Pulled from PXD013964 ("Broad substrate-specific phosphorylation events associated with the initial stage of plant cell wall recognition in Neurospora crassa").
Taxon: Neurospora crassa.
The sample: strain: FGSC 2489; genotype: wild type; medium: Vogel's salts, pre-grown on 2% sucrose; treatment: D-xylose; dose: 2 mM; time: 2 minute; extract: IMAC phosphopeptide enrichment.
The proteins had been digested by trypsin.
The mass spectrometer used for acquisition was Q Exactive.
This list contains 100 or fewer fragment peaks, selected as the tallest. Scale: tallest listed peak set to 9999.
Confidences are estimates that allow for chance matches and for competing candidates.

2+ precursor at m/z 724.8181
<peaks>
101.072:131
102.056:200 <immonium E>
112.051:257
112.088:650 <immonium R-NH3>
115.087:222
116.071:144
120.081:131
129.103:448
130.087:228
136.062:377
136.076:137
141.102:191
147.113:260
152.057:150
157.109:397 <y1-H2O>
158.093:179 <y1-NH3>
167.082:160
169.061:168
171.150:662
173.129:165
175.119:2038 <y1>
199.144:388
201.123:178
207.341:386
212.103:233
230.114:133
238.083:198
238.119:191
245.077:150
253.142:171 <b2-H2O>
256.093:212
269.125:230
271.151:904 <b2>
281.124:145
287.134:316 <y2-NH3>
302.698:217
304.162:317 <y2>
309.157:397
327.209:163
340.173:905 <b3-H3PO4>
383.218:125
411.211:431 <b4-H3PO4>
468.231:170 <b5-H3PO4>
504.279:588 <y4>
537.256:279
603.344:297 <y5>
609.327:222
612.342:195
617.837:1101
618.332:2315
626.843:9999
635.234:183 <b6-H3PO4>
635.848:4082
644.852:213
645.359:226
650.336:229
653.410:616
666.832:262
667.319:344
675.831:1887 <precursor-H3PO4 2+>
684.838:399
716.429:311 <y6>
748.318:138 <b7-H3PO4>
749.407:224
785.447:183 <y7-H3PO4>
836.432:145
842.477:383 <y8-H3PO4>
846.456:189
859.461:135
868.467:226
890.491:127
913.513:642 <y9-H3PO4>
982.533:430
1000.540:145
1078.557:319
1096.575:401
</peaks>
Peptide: RNS[+79.9663]AGS[+79.9663]IVSIER, probability 99%
Modifications: phosphorylation on S3 and phosphorylation on S6 | Chemical formula: C52H95N19O25P2 | Calculated mass: 1447.6222 Da | Cleavages seen: 6 of 11 | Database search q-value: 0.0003 | Species: Neurospora crassa | Measured neutral mass: 1447.622 Da